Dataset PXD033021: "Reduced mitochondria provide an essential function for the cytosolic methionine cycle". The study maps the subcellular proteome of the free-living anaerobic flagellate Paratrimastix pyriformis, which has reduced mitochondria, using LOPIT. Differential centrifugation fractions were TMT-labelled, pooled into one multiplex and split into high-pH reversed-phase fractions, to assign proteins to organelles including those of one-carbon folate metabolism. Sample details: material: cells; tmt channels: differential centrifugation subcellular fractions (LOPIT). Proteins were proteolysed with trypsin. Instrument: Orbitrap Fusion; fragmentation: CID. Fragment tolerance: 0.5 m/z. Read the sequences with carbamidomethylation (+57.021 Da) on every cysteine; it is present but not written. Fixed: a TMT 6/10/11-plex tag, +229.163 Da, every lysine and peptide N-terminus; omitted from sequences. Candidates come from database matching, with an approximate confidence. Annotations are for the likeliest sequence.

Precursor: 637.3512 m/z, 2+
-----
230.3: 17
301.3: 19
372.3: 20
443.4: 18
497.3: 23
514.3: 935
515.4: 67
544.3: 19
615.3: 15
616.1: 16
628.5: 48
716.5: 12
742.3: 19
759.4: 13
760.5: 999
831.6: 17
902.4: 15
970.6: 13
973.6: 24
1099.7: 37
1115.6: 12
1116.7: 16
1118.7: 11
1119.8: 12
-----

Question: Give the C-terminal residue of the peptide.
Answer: It is arginine (R).

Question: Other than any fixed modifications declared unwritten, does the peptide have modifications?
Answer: None to report.

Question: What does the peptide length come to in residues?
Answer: Its length is 10 residues.

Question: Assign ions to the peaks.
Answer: {"y4": 514.3, "y9": 973.6, "b1 +A": 301.3, "b2 +A": 372.3, "b3 +A": 443.4, "b4 +T": 544.3, "b6 +TD": 760.5, "b8 +PL": 970.6, "b9 +E": 1099.7, "y4-NH3": 497.3, "y4 isotope": 515.4}

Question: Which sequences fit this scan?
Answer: AAATTDPLER, secure, 99%